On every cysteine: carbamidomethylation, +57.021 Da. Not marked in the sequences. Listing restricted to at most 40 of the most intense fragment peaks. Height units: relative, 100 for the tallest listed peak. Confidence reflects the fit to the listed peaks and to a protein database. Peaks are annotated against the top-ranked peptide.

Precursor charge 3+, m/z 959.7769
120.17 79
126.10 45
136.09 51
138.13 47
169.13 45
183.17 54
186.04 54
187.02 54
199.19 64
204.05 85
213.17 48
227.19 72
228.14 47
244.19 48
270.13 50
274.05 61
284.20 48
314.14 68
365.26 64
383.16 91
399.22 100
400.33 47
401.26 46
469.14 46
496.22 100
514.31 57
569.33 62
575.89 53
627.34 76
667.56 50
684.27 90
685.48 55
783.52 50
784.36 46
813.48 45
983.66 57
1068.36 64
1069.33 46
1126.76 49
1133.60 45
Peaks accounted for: none
Suggested sequence: unidentified
Neutral mass: 2876.309 Da

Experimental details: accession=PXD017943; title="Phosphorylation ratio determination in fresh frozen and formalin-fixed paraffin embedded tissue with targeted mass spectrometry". The sample was sourced from Homo sapiens. Conditions of this sample: material: fresh frozen brain tissue; clinical group: normal brain. Instrument: Orbitrap Fusion Lumos. Low-resolution MS/MS; allow 0.5 m/z on fragment masses.